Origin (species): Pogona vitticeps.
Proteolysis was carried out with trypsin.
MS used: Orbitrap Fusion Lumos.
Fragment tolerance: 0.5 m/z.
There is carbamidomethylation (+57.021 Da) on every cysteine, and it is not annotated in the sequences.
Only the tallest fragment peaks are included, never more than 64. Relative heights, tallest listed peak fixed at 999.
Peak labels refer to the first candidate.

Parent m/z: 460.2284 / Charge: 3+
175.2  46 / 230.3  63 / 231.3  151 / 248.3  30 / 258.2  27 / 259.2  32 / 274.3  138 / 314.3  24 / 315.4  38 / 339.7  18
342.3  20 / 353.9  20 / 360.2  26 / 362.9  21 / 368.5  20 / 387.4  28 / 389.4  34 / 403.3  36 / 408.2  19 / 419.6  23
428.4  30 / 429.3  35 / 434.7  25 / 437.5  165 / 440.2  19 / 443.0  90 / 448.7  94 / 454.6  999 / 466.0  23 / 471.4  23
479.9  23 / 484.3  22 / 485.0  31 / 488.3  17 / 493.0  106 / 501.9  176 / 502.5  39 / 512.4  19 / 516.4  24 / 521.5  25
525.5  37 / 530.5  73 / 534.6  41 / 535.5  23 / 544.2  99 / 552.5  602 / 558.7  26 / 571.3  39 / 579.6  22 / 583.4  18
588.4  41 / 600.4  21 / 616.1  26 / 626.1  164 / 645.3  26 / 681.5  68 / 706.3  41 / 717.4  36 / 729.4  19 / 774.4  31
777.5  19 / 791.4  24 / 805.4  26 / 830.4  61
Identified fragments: y1 +R 175.2, y2 +V 274.3, y3 +E 403.3, y5 +QG 588.4, y6 +E 717.4, y7 2+ +R 437.5, y8 2+ +E 501.9, y9 2+ +T 552.5, y10 2+ +F 626.1, b6 791.4, y8-H2O 2+ 493.0, b2-H2O 258.2, b2-NH3 259.2, b3-NH3 360.2, a2 248.3, prec-H2O 3+ 454.6
Leading candidate: QFTEREQGEVR
Confidence in the match: very strong
Molecular formula: C57H91N19O21
Calculated mass: 1377.6637 Da
Precursor error: -0.2 ppm
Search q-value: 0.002
Source protein: Ubiquitin carboxyl-terminal hydrolase (UCHL1, A0A6J0T016)
Organism: Pogona vitticeps
Observed mass: 1377.663 Da